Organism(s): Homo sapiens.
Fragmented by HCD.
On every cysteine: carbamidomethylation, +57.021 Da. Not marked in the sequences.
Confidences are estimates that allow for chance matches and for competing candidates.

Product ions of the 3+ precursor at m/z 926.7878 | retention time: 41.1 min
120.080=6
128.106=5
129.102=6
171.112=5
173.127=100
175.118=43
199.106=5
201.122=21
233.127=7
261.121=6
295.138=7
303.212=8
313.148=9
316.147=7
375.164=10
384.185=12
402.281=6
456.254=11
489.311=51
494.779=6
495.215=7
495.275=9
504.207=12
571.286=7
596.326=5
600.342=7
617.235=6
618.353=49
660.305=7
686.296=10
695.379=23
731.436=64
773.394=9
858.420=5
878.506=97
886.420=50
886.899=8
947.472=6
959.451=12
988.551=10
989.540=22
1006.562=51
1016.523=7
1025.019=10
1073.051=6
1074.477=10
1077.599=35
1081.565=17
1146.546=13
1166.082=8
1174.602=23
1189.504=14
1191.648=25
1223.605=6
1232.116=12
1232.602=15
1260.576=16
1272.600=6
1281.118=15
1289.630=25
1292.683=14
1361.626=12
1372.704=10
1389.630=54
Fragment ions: y1 (175.118) | y2 (303.212) | y3 (402.281) | y4 (489.311) | y5 (618.353) | y6 (731.436) | y7 (878.506) | y8 (1006.562) | y9 (1077.599) | y10 (1191.648) | y10++ (596.326) | y11 (1292.683) | y12++ (695.379) | y17++ (1025.019) | y18++ (1081.565) | y20++ (1174.602) | y21++ (1232.116) | y22++ (1289.630) | b2 (201.122) | b3 (316.147) | b6 (617.235) | b8 (886.420) | b10 (1146.546) | b11 (1260.576) | b12 (1389.630) | b16++ (886.899) | y5-H2O (600.342) | y8-H2O (988.551) | y8-NH3 (989.540) | y8-H2O++ (494.779) | y8-NH3++ (495.275) | y12-NH3 (1372.704) | y17-NH3++ (1016.523) | y18-NH3++ (1073.051) | y20-NH3++ (1166.082) | y21-NH3++ (1223.605) | y22-NH3++ (1281.118) | b12-H2O++ (686.296) | a2 (173.127) | a12 (1361.626) | internal-PT-CO (171.112) | internal-PT (199.106) | internal-PY-CO (233.127) | internal-PY (261.121) | internal-PTN-H2O (295.138) | internal-PTN (313.148) | internal-PYN (375.164) | internal-PTNA (384.185) | internal-GELR (456.254) | internal-PYNE (504.207) | imm. F (120.080)
Match: SLDDGELRPYNEPTNAQFLESVKR
Posterior probability: 99%
Error: -7.4 ppm
Matched intensity: 91%
Source protein: UBX domain-containing protein 2B (UBXN2B, Q14CS0)
Species: Homo sapiens
Measured neutral mass: 2777.342 Da
Residues whose order the peaks leave open: S1-L2, G5-E6, P9-Y10